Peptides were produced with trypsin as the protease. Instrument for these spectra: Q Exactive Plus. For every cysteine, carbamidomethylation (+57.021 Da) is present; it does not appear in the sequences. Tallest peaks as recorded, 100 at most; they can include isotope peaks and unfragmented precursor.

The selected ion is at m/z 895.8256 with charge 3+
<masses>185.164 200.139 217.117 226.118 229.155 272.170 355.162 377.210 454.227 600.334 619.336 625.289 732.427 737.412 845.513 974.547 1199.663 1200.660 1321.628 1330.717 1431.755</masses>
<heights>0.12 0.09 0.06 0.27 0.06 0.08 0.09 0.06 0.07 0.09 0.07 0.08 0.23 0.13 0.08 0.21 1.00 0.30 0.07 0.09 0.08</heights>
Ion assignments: y3 377.210, y5 619.336, y6 732.427, y7 845.513, y8 974.547, y10 1199.663, y10²⁺ 600.334, y11 1330.717, y12 1431.755, a2 185.164, internal PQ 226.118, internal PQE 355.162, internal PDIQ 454.227, y10 13C 1200.660
Top hit: LVPDIQVALFSATMPQEILELTTR (90%)
Precursor mass error: +3.4 ppm | Protein: RNA helicase (PBANKA_1331900, A0A509AS99) | Precursor neutral mass: 2684.455 Da